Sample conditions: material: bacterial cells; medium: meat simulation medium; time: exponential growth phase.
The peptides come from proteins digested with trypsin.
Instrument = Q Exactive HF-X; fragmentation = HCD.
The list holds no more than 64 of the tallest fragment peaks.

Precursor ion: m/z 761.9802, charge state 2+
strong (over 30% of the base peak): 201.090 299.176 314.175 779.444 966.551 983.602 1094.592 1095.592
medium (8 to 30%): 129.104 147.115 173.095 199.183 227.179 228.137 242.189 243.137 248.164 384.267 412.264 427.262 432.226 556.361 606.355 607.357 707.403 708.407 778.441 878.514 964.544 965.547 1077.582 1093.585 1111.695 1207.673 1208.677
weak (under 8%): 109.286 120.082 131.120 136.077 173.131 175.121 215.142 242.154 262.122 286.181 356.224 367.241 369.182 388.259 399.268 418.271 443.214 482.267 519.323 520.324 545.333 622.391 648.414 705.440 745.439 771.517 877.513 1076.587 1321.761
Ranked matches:
1) INALKPDLIIISGR | 0.99
Modifications: none | Chemical formula: C69H123N19O19 | Error: +14.2 ppm | Matched intensity: 25% | Backbone bonds with an ion: 7 of 13 | Observed mass: 1521.946 Da
Interpreted peaks: 983.602 is y_9, 299.176 is b_3, 228.137 is b_2, 1111.695 is y_10, 412.264 is b_4, 384.267 is a_4, 771.517 is y_7, 705.440 is y_13^2, 648.414 is y_12^2, 175.121 is y_1
Probable co-eluting peptide: AELIESVATSTGLTK (2+), giving 147.115 is y_1, 201.090 is b_2, 248.164 is y_2, 314.175 is b_3, 418.271 is y_4, 427.262 is b_4, 519.323 is y_5, 606.355 is y_6, 707.403 is y_7, 778.441 is y_8, 877.513 is y_9, 964.544 is y_10, 1093.585 is y_11